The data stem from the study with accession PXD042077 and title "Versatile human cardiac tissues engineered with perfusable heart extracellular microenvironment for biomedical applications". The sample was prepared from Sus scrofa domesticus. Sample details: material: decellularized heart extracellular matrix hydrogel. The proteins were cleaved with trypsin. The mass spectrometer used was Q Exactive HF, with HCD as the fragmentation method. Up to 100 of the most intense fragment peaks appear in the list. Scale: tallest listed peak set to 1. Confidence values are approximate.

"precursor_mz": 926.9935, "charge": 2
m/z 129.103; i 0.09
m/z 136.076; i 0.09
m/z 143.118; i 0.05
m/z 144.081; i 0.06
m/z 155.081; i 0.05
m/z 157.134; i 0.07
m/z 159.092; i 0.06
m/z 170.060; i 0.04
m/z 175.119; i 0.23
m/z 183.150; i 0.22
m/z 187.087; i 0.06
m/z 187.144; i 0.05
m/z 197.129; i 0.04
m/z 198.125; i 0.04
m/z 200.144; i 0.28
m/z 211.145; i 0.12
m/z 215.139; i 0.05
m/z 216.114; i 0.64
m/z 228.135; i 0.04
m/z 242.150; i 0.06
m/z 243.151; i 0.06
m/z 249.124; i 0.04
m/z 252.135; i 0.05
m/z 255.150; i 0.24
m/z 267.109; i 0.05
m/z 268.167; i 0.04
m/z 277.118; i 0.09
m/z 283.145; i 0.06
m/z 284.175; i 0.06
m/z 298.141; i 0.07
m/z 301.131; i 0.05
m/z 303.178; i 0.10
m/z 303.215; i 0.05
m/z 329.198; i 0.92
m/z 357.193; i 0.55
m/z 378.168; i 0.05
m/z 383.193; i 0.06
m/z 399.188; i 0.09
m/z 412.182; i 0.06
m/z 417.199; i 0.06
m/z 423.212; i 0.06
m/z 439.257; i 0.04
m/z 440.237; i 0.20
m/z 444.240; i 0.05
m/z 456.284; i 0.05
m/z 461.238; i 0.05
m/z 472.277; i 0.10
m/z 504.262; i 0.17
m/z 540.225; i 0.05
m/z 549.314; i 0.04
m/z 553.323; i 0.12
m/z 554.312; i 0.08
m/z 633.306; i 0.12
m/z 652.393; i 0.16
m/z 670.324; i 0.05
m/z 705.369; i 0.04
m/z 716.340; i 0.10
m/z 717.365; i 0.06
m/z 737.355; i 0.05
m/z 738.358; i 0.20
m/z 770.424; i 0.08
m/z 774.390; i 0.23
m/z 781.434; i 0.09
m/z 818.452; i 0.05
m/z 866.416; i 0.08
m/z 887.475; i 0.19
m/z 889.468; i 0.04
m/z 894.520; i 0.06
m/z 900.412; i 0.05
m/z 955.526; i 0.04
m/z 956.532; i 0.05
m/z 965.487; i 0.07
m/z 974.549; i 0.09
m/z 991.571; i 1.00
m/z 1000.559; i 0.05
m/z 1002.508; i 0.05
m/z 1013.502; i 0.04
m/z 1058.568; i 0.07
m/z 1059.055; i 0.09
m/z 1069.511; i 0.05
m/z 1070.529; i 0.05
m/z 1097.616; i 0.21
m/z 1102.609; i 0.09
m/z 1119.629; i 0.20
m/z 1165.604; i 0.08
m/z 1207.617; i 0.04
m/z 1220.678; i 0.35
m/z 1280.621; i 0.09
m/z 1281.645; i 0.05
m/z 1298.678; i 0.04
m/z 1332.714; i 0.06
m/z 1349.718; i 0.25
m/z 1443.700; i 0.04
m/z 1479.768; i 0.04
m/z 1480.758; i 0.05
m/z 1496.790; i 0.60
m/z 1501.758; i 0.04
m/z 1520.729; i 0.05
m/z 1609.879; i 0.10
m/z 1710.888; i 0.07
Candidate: [Carbamidomethyl]-WLFETQPLEVIHQR, more likely than not, 80%; or something unlisted, less likely, 20%
Measured neutral mass: 1851.972 Da
Annotation:
991.571 → y(8)
329.198 → a(2)
216.114 → a(1)
1496.790 → y(12)
357.193 → b(2)
1220.678 → y(10)
1349.718 → y(11)
175.119 → y(1)
183.150 → PL-CO internal
440.237 → y(3)
1119.629 → y(9)
504.262 → b(3)
652.393 → y(5)
211.145 → PL internal
553.323 → y(4)
633.306 → b(4)
716.340 → b(5)-H2O
1609.879 → y(13)
303.178 → y(2)
1102.609 → y(9)-NH3
781.434 → y(6)
277.118 → FE internal
974.549 → y(8)-NH3
159.092 → immonium W
423.212 → y(3)-NH3
894.520 → y(7)
378.168 → FET internal
249.124 → FE-CO internal
439.257 → PLEV internal
1479.768 → y(12)-NH3